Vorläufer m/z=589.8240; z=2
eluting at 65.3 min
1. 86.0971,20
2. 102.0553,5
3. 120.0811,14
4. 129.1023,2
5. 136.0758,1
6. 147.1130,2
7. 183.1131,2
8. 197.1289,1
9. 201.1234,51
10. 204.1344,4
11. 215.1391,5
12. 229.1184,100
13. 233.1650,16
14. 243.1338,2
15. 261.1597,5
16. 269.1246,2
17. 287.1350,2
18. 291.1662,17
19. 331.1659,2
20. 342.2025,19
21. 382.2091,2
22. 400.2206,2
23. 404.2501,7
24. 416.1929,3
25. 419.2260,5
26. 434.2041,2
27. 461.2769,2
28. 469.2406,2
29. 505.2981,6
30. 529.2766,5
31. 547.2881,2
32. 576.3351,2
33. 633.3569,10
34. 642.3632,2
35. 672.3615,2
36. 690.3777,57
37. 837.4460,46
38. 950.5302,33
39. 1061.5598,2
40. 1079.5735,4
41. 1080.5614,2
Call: unknown
Neutral mass: 1177.633 Da

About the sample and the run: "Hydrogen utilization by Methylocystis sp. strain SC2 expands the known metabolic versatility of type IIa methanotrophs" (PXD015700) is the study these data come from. Biological source: Methylocystis hydrogenophila. Recorded for this sample: strain: SC2; material: cells. The enzyme used for digestion was trypsin. The peptides were measured on Q Exactive.